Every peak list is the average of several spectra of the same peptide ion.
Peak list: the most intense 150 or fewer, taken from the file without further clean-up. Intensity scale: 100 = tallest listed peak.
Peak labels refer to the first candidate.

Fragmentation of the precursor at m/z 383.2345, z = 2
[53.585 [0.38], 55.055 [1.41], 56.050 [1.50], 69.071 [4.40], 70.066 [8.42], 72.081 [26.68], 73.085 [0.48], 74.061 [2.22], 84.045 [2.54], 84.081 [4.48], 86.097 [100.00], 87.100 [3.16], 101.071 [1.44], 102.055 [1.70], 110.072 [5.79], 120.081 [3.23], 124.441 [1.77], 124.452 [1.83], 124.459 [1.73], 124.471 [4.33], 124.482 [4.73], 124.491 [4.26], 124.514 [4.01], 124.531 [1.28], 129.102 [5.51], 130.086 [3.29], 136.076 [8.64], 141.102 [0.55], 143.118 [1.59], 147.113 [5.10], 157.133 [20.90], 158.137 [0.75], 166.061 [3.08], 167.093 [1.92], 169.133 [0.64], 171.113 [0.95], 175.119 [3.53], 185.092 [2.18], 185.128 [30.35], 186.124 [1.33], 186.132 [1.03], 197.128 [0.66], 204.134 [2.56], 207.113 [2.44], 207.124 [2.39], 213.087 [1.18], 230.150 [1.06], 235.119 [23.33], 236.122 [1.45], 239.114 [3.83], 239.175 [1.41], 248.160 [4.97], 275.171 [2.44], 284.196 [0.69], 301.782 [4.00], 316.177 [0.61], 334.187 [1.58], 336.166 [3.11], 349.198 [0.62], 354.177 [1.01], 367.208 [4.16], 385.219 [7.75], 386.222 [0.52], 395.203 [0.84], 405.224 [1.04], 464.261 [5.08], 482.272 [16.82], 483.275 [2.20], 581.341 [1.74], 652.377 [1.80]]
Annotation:
70.066  imm P
72.081  imm V
73.085  imm V 13C
74.061  imm T
84.081  imm K-17
86.097  imm L/I
87.100  imm L/I 13C
110.072  imm H
129.102  y1-18
130.086  y1-17
143.118  internal AV-28
147.113  y1
157.133  a2
158.137  a2 13C
169.133  internal VP-28
171.113  internal AV
185.128  b2
186.132  b2 13C
197.128  internal VP
207.124  internal PH-28
230.150  y2-18
235.119  internal PH
236.122  internal PH 13C
239.114  internal HT
248.160  y2
284.196  b3
334.187  internal VPH
336.166  internal PHT
367.208  y3-18
385.219  y3
386.222  y3 13C
405.224  internal AVPH
464.261  y4-18
482.272  y4
483.275  y4 13C
581.341  y5
652.377  y6
Proposed peptides:
#1 IAVPHTK | 99%
Theoretical neutral mass: 764.4545 Da
Backbone bonds with an ion: 6 of 6
Order not fixed by the main ion series: none

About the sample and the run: Organism: Escherichia coli. Which fragmentation method? HCD.